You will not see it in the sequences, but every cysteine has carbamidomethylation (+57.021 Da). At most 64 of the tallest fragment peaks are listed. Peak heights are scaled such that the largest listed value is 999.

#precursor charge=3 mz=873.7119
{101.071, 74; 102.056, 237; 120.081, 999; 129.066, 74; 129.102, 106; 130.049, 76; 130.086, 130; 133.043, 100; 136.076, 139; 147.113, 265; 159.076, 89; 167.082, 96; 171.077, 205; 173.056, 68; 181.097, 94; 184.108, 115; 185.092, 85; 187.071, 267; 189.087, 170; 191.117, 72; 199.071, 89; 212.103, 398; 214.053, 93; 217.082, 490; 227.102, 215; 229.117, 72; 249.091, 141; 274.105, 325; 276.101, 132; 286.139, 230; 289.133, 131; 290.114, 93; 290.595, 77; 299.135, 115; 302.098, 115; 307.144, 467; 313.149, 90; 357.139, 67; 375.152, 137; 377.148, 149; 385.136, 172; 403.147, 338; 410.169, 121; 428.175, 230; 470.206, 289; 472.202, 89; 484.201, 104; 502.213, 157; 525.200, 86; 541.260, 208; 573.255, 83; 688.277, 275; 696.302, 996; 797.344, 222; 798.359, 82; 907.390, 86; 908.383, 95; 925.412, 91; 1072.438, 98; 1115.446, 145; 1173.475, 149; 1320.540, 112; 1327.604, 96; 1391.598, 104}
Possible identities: {"TDGEVADPNSEIAFTM[Oxidation]QTPEYCK": "99%"}
Modifications: oxidation on M16
Calculated mass: 2618.1152 Da
Precursor mass error: -0.5 ppm
Share of listed intensity explained: 87%
Cleavages seen: 16 of 22
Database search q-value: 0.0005
Measured neutral mass: 2618.114 Da
Annotation:
- imm Q, 101.071
- imm E, 102.056
- imm F, 120.081
- y1-18, 129.102
- y1-17, 130.086
- imm C(cam), 133.043
- imm Y, 136.076
- y1, 147.113
- int GE-28, 159.076
- int DG, 173.056
- int PN-28, 184.108
- int GE, 187.071
- a2, 189.087
- b2-18, 199.071
- int PN, 212.103
- b2, 217.082
- int PE, 227.102
- int EV, 229.117
- int TM[Oxidation], 249.091
- b3, 274.105
- int M[Oxidation]Q, 276.101
- int GEV, 286.139
- y2-18, 289.133
- y2-17, 290.114
- int PNS, 299.135
- int DGE, 302.098
- y2, 307.144
- a4, 375.152
- int TM[Oxidation]Q, 377.148
- b4-18, 385.136
- b4, 403.147
- int PNSE, 428.175
- y3, 470.206
- b5-18, 484.201
- b5, 502.213
- int PNSEI, 541.260
- b6, 573.255
- b7, 688.277
- y5, 696.302
- y6, 797.344
- y7-18, 907.390
- y7-17, 908.383
- y7, 925.412
- y8, 1072.438
- b11, 1115.446
- y9, 1173.475
- y11-64, 1327.604
- y11, 1391.598

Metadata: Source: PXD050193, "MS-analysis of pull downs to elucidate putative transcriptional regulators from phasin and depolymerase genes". organism=Cupriavidus necator H16. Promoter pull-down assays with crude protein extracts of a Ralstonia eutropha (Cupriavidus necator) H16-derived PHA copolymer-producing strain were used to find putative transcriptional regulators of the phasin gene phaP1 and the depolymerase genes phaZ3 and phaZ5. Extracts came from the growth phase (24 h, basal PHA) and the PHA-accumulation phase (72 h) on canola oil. Proteins were cut into peptides with trypsin. Spectrometer: Q Exactive HF. The software merged each recognised isotope cluster into one peak at charge 1.